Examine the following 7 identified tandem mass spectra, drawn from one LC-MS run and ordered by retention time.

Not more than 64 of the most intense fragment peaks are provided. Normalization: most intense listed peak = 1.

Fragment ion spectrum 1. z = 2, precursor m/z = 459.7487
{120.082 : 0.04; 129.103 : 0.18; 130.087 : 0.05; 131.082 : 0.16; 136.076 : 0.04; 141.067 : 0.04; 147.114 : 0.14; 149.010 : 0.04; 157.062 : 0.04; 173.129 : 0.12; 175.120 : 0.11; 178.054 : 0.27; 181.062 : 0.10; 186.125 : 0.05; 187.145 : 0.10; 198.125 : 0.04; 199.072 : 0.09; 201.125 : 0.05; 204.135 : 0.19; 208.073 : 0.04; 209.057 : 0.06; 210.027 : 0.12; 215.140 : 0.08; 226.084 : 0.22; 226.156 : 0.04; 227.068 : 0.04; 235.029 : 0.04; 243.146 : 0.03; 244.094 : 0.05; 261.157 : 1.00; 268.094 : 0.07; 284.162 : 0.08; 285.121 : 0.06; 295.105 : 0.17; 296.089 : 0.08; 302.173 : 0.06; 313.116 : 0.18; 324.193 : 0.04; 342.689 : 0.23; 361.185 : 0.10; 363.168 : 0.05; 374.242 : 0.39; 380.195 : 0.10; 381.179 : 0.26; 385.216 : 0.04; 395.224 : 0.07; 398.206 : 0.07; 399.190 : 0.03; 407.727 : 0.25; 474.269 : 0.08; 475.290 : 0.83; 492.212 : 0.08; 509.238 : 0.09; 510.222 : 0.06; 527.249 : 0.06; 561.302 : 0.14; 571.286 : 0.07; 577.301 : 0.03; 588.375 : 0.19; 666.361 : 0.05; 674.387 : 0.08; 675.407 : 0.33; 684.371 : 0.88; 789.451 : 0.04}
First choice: ENSLTIGGK (prob. 99%)
Error: +1.1 ppm
Measured neutral mass: 917.483 Da
Stretches of unproven order: none
Fragment annotation:
ion	m/z
y1-H2O	129.10
y1-NH3	130.09
y1	147.11
internal SL-CO	173.13
y2-H2O	186.13
internal LT-CO	187.15
internal SL	201.13
y2	204.14
internal LT	215.14
b2-H2O	226.08
b2-NH3	227.07
y3-H2O	243.15
b2	244.09
y3	261.16
internal SLT-H2O	284.16
internal SLT	302.17
b3-H2O	313.12
y4	374.24
y5	475.29
b5-H2O	527.25
y6	588.38
y7	675.41
y8	789.45

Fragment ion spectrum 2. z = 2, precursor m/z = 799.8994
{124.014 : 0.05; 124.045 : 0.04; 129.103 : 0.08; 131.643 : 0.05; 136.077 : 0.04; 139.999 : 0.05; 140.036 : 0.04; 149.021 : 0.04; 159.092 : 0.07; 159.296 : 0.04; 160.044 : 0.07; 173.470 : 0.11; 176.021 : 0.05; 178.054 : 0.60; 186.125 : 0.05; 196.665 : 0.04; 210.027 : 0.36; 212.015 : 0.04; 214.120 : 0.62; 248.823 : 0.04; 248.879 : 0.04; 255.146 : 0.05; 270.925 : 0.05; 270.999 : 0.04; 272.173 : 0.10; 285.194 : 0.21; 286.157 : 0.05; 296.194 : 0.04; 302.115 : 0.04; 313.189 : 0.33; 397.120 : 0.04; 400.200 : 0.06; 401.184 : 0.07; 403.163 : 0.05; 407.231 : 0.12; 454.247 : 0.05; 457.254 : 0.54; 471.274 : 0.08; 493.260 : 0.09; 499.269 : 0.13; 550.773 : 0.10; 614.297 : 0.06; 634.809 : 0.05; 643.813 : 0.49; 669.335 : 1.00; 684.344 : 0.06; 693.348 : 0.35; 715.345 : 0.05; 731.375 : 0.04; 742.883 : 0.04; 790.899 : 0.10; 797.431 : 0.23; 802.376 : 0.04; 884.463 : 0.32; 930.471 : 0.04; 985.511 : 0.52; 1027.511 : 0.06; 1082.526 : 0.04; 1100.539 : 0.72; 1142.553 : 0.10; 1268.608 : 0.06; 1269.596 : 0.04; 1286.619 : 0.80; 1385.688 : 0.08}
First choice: GGVVWDTSKPDGQPR (prob. 99%)
Error: -0.4 ppm
Measured neutral mass: 1597.784 Da
Stretches of unproven order: P10-D11, G12-Q13, P14-R15
Fragment annotation:
ion	m/z
imm. W	159.09
a3	186.13
b3	214.12
y2-NH3	255.15
y2	272.17
a4	285.19
internal VW	286.16
internal WD	302.12
b4	313.19
internal VWD	401.18
internal WDT	403.16
y4	457.25
a5	471.27
y9^2	493.26
b5	499.27
y10^2	550.77
b6	614.30
y11-H2O^2	634.81
y11^2	643.81
y6	669.34
y12-H2O^2	684.34
y12^2	693.35
b7	715.35
y13^2	742.88
precursor-H2O^2	790.90
y7	797.43
b8	802.38
y8	884.46
b9	930.47
y9	985.51
y10-H2O	1082.53
y10	1100.54
b11	1142.55
y11-H2O	1268.61
y11-NH3	1269.60
y11	1286.62
y12	1385.69

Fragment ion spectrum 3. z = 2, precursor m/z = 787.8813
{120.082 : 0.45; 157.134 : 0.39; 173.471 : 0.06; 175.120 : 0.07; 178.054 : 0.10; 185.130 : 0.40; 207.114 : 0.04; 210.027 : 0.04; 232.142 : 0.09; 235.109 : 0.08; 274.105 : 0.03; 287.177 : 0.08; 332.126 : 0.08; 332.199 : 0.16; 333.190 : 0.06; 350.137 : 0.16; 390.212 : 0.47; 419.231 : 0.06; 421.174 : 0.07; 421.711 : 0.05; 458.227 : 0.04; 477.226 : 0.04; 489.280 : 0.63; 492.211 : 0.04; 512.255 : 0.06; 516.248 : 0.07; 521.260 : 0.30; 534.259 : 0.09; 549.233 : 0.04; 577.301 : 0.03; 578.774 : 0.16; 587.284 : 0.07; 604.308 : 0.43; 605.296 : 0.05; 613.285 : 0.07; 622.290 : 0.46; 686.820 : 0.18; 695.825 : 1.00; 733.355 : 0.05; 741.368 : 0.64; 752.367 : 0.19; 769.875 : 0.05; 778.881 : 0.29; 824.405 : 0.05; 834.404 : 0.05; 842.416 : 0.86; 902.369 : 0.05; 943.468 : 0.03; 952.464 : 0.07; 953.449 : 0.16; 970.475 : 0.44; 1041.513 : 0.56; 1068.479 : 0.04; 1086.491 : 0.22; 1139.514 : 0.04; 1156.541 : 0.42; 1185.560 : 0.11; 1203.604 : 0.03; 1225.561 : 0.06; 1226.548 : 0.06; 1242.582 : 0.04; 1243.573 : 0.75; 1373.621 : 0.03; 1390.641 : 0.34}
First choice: ALFSDAQTHDVGTGR (prob. 99%)
Error: -0.3 ppm
Measured neutral mass: 1573.748 Da
Stretches of unproven order: none
Fragment annotation:
ion	m/z
imm. F	120.08
a2	157.13
y1	175.12
b2	185.13
internal FS-CO	207.11
y2	232.14
internal FS	235.11
internal SDA	274.11
internal FSD-H2O	332.13
b3	332.20
y3	333.19
internal FSD	350.14
y4	390.21
b4	419.23
internal FSDA	421.17
y8^2	421.71
b9-H2O^2	477.23
y5	489.28
y10-H2O^2	512.26
b5-H2O	516.25
y10^2	521.26
b5	534.26
a6	577.30
y11^2	578.77
b6-H2O	587.28
y6	604.31
b6	605.30
b12-NH3^2	613.29
y12^2	622.29
y13-H2O^2	686.82
y13^2	695.83
b7	733.36
y7	741.37
y14^2	752.37
precursor-H2O^2	778.88
y8-H2O	824.41
b8	834.40
y8	842.42
y9-H2O	952.46
b9-H2O	953.45
y9	970.48
y10	1041.51
b10-H2O	1068.48
b10	1086.49
y11-NH3	1139.51
y11	1156.54
b11	1185.56
b12-NH3	1225.56
y12-NH3	1226.55
b12	1242.58
y12	1243.57
y13-NH3	1373.62
y13	1390.64

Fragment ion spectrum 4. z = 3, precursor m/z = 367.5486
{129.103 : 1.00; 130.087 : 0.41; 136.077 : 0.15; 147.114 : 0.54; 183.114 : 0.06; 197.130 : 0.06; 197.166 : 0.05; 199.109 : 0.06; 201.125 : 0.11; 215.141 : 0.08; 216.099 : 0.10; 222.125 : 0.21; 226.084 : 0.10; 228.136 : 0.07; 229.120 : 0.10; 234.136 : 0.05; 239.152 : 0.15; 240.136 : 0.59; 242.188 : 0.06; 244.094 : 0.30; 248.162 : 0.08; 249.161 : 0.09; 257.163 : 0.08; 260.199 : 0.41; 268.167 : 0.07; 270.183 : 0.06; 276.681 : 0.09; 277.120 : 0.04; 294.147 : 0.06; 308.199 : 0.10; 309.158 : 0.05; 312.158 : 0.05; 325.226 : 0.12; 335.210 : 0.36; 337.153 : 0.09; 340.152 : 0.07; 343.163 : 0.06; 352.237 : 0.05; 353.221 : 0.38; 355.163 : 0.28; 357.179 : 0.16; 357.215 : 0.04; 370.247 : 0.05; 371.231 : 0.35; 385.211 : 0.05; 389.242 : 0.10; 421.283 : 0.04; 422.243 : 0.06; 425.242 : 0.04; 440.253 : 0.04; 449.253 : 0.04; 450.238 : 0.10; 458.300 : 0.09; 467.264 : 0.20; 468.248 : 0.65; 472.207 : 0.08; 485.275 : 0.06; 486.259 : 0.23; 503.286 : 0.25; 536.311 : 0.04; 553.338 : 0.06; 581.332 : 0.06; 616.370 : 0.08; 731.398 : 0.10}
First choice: QKIDLNELK (prob. 99%)
Error: +0.2 ppm
Measured neutral mass: 1099.624 Da
Stretches of unproven order: Q1-K2
Fragment annotation:
ion	m/z
y1-H2O	129.10
y1-NH3	130.09
y1	147.11
internal ID-CO	201.13
internal NE-CO	216.10
internal NE-H2O	226.08
internal LN	228.14
internal ID	229.12
b4-H2O^2	234.14
b2-H2O	239.15
b2-NH3	240.14
y2-H2O	242.19
internal NE	244.09
b2	257.16
y2	260.20
internal DLN	343.16
b3-H2O	352.24
b3-NH3	353.22
internal LNE	357.18
internal KID	357.22
b3	370.25
y3-H2O	371.23
y3	389.24
b4-H2O	467.26
b4-NH3	468.25
internal DLNE	472.21
b4	485.28
y4-NH3	486.26
y4	503.29
b5-NH3	581.33
y5	616.37
y6	731.40

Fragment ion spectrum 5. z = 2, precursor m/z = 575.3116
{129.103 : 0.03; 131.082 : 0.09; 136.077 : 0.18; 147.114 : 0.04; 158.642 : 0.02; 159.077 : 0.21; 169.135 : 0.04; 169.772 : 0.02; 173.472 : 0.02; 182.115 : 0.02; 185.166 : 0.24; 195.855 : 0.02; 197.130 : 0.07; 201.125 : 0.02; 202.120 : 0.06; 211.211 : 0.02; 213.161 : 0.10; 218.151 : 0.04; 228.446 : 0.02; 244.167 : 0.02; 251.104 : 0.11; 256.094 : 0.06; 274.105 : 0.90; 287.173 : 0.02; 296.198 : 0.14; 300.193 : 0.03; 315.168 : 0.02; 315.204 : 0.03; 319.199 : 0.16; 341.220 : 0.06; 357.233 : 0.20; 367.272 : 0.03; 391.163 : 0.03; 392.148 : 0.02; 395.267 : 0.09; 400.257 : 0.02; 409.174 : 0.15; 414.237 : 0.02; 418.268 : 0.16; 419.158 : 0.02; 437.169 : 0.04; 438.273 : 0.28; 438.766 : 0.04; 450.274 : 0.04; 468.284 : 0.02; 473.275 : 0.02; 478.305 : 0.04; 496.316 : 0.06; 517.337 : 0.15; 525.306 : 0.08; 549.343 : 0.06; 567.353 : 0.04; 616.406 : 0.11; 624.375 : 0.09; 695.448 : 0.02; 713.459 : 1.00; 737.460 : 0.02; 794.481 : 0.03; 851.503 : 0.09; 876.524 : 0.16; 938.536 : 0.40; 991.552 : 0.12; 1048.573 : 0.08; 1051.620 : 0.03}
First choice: TGDYPVVVTAK (prob. 99%)
Error: +0.8 ppm
Measured neutral mass: 1148.609 Da
Stretches of unproven order: none
Fragment annotation:
ion	m/z
y1-H2O	129.10
a2	131.08
imm. Y	136.08
y1	147.11
b2	159.08
internal PV-CO	169.14
internal PV	197.13
y2-NH3	201.13
y2	218.15
b3-H2O	256.09
b3	274.11
internal PVV	296.20
y6-NH3^2	300.19
y3	319.20
y7^2	357.23
internal PVVV	395.27
y4-H2O	400.26
a4	409.17
y4	418.27
b4-H2O	419.16
b4	437.17
y8^2	438.77
internal PVVVT	496.32
y5	517.34
internal PVVVTA	567.35
y6	616.41
y7-H2O	695.45
y7	713.46
y8	876.52
y9	991.55
y10	1048.57
Probably co-isolated: VLSGGIVSPPPK (2+), giving b2 213.16, y2 244.17, y3 341.22, b5 414.24, y4 438.27, y5 525.31, y6 624.38, y7 737.46, y8 794.48, y9 851.50, y10 938.54, y11 1051.62

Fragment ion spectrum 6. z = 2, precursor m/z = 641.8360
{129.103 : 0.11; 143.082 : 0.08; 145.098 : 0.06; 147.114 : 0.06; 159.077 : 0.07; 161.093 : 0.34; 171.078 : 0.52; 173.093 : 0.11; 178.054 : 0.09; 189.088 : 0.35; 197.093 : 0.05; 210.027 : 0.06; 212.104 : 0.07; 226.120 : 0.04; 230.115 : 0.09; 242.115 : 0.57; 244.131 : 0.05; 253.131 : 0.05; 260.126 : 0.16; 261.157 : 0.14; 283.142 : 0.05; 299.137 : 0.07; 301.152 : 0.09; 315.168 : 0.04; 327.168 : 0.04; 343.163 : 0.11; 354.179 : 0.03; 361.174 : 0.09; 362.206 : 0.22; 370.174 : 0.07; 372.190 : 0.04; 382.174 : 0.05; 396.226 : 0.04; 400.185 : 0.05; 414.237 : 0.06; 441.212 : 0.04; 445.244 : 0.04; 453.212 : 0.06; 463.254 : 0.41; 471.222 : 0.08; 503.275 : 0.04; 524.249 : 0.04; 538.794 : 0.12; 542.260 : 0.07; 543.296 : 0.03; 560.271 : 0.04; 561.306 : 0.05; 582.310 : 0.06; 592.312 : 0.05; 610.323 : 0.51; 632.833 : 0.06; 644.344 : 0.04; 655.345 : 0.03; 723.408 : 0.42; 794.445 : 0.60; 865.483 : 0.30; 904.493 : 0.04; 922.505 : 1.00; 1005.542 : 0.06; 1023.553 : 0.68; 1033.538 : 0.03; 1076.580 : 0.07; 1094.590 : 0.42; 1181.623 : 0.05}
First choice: TSATGAALFTTNK (prob. 99%)
Error: +0.8 ppm
Measured neutral mass: 1281.657 Da
Stretches of unproven order: none
Fragment annotation:
ion	m/z
y1-H2O	129.10
internal AA	143.08
internal AT-CO	145.10
y1	147.11
internal SA	159.08
a2	161.09
b2-H2O	171.08
internal AT	173.09
b2	189.09
internal ATG-H2O	212.10
internal ATG	230.12
b3-H2O	242.12
y2-NH3	244.13
b3	260.13
y2	261.16
internal ATGA	301.15
b4-H2O	343.16
b4	361.17
y3	362.21
b5-H2O	400.19
y4-H2O	445.24
y4	463.25
b6-H2O	471.22
y10-H2O^2	503.28
y11-H2O^2	538.79
b7-H2O	542.26
b7	560.27
y12-H2O^2	582.31
y5-H2O	592.31
y5	610.32
precursor-H2O^2	632.83
b8-H2O	655.35
y6	723.41
y7	794.45
y8	865.48
y9-H2O	904.49
y9	922.51
y10-H2O	1005.54
y10	1023.55
y11-H2O	1076.58
y11	1094.59
y12	1181.62

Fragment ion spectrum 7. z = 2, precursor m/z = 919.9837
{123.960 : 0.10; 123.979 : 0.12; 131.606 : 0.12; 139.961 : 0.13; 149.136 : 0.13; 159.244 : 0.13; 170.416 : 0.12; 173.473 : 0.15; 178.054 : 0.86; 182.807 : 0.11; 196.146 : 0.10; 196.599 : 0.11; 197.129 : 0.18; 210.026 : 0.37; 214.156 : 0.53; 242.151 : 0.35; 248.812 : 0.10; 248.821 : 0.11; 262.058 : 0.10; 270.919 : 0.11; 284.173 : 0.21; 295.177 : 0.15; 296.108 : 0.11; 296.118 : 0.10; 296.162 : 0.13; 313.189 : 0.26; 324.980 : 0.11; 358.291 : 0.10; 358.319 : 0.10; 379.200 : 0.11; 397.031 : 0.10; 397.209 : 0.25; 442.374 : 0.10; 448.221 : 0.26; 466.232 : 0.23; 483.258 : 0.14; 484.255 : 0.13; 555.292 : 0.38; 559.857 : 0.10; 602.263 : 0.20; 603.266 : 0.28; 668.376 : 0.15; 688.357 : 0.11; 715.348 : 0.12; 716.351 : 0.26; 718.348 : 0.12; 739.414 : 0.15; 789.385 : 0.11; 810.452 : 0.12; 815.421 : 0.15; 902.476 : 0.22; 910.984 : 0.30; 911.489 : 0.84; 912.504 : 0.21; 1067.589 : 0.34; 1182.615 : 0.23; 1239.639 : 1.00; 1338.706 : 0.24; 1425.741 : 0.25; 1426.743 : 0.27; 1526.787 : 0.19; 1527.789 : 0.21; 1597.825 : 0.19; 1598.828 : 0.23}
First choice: QIATSVGDGVTAAIAAEHK (prob. 99%)
Error: -0.3 ppm
Measured neutral mass: 1837.953 Da
Stretches of unproven order: Q1-I2, G9-T11, A16-E17, H18-K19
Fragment annotation:
ion	m/z
a2	214.16
b2	242.15
y2	284.17
b3-H2O	295.18
b3-NH3	296.16
b3	313.19
b4-NH3	397.21
b5-H2O	483.26
y4	484.26
y5	555.29
y6	668.38
y7	739.41
y8	810.45
precursor-H2O^2	910.98
y11	1067.59
y12	1182.62
y13	1239.64
y14	1338.71
y15	1425.74
y15 isotope	1426.74
y16	1526.79
y16 isotope	1527.79
y17	1597.83
y17 isotope	1598.83

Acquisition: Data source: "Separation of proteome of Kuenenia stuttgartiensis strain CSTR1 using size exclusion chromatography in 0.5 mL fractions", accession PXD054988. The sample comes from Candidatus Kuenenia stuttgartensis. The sample: run type: fraction series; strain: CSTR1; material: cell extract; extract: size exclusion fraction F17 (0.5 mL); fraction: F17. The protease used was trypsin. Fragmentation was carried out by HCD, with Orbitrap Fusion as the instrument.